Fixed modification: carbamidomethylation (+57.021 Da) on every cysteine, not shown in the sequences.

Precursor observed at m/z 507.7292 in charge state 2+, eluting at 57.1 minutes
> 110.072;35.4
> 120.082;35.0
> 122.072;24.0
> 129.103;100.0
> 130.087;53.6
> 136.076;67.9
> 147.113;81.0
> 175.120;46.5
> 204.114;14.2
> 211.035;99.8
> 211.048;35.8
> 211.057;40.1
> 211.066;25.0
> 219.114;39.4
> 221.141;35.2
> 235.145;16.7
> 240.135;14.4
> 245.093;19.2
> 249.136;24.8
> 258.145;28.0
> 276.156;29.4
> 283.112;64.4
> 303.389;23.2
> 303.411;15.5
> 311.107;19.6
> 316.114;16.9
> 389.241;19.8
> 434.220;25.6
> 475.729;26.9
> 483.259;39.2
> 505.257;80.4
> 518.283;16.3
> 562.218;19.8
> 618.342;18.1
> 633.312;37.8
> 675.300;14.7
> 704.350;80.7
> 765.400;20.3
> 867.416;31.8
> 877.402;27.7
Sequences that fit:
1. M[Oxidation]YADEIEK	0.99
Monoisotopic mass: 1013.4376 Da; Precursor mass error: +6.2 ppm; Cleavages seen: 7 of 7; Organism: Drosophila melanogaster; Neutral mass: 1013.444 Da; Stretches of unproven order: none
Marked peaks:
> 110.072;35.4 = unassigned
> 120.082;35.0 = unassigned
> 122.072;24.0 = unassigned
> 129.103;100.0 = y1-H2O
> 130.087;53.6 = y1-NH3
> 136.076;67.9 = imm(Y)
> 147.113;81.0 = y1
> 175.120;46.5 = unassigned
> 204.114;14.2 = unassigned
> 211.035;99.8 = unassigned
> 211.048;35.8 = unassigned
> 211.057;40.1 = unassigned
> 211.066;25.0 = unassigned
> 219.114;39.4 = unassigned
> 221.141;35.2 = unassigned
> 235.145;16.7 = unassigned
> 240.135;14.4 = unassigned
> 245.093;19.2 = unassigned
> 249.136;24.8 = unassigned
> 258.145;28.0 = y2-H2O
> 276.156;29.4 = y2
> 283.112;64.4 = a2
> 303.389;23.2 = unassigned
> 303.411;15.5 = unassigned
> 311.107;19.6 = b2
> 316.114;16.9 = int ADE
> 389.241;19.8 = y3
> 434.220;25.6 = unassigned
> 475.729;26.9 = parent-CH4SO 2+
> 483.259;39.2 = unassigned
> 505.257;80.4 = unassigned
> 518.283;16.3 = y4
> 562.218;19.8 = b5-CH4SO
> 618.342;18.1 = unassigned
> 633.312;37.8 = y5
> 675.300;14.7 = b6-CH4SO
> 704.350;80.7 = y6
> 765.400;20.3 = unassigned
> 867.416;31.8 = y7
> 877.402;27.7 = unassigned

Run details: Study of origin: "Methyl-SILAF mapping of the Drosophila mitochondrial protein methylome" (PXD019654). Organism(s): Drosophila melanogaster. enzyme=trypsin. For these spectra the fragmentation method was HCD.